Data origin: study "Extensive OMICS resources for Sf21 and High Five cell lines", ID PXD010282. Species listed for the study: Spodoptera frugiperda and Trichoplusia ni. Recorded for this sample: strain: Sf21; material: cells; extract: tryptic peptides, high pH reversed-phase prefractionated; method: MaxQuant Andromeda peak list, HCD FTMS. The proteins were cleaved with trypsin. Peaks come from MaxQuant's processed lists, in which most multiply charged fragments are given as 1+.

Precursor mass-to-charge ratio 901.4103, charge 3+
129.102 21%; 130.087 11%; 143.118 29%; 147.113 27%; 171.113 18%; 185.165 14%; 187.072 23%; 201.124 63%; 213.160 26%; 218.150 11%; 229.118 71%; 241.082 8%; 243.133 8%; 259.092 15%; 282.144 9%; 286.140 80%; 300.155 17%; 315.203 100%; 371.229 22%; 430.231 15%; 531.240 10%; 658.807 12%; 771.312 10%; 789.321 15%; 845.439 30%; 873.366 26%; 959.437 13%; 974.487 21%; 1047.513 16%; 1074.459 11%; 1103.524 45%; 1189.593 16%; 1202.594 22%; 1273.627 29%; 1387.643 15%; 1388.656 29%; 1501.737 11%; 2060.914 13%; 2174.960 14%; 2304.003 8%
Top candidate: VEGLENGDEEELDAVEEGETKDPAK (prob. 99%)
PTMs: none
Calculated monoisotopic mass: 2701.2090 Da
Error: +0.0 ppm
Intensity explained: 78%
Protein: Methionine aminopeptidase 2 (LOC126911968, A0A9R0E1T7)
Location: 13-37
Protein's organism: Spodoptera frugiperda
Order taken from the database: V1-E2, G7-E11, G18-K21
Annotation:
| m/z | ion |
|---|---|
| 147.11 | y1 |
| 218.15 | y2 |
| 315.20 | y3 |
| 430.23 | y4 |
| 845.44 | y8 |
| 974.49 | y9 |
| 1103.52 | y10 |
| 1202.59 | y11 |
| 1273.63 | y12 |
| 1388.66 | y13 |
| 1501.74 | y14 |
| 2060.91 | y19 |
| 2174.96 | y20 |
| 2304.00 | y21 |
| 229.12 | b2 |
| 286.14 | b3 |
| 129.10 | y1-H2O |
| 130.09 | y1-NH3 |
| 201.12 | a2 |
| 143.12 | int. GL-CO |
| 171.11 | int. GL |
| 187.07 | int. EG |
| 241.08 | int. EE-H2O |
| 243.13 | int. LE |
| 259.09 | int. EE |
| 282.14 | int. EGL-H2O |
| 300.16 | int. EGL |